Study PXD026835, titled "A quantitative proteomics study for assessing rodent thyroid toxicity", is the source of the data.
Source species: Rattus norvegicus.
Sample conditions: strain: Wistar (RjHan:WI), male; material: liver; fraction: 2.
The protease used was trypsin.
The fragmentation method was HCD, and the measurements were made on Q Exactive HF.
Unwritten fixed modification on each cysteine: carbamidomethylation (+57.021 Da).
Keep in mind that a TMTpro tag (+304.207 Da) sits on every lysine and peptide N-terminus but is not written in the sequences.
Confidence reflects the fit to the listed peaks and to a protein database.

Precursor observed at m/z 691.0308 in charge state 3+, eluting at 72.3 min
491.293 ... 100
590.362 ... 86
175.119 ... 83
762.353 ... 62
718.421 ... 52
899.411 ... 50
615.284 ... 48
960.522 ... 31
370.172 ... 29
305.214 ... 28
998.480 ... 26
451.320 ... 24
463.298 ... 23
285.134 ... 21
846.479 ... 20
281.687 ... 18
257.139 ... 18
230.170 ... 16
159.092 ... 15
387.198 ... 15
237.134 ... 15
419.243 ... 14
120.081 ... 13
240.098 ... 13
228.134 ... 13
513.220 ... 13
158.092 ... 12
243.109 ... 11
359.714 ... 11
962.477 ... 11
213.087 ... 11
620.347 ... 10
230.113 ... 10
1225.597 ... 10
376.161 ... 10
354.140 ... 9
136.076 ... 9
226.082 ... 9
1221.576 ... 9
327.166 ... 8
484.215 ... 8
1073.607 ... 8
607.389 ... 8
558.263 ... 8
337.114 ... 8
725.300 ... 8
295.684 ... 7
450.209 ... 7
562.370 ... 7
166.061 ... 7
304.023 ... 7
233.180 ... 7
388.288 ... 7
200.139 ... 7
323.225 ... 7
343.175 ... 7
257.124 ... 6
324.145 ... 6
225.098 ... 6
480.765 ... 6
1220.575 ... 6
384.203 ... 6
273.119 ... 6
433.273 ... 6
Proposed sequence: WVQQNIVHFGGNPDR, firm
Formula: C87[13C]7H140N26[15N]2O25; Calculated monoisotopic mass: 2070.0720 Da; Error: -0.7 ppm; Cleavages seen: 12 of 14; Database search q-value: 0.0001; Observed mass: 2070.071 Da
Identified fragments:
120.081 → immonium F
158.092 → y1-NH3
159.092 → immonium W
175.119 → y1
200.139 → VQ-CO internal
213.087 → PD internal
228.134 → VQ internal
237.134 → VH internal
243.109 → QN internal
257.124 → QQ internal
257.139 → HF-CO internal
273.119 → y2-NH3
285.134 → HF internal
305.214 → whole tag
370.172 → y3-NH3
376.161 → FGGN internal
384.203 → VHF internal
387.198 → y3
450.209 → y8++
463.298 → a1
484.215 → y4-NH3
491.293 → b1
558.263 → y5
562.370 → a2
590.362 → b2
615.284 → y6
718.421 → b3
762.353 → y7
846.479 → b4
899.411 → y8
960.522 → b5
998.480 → y9
1073.607 → b6
1225.597 → y11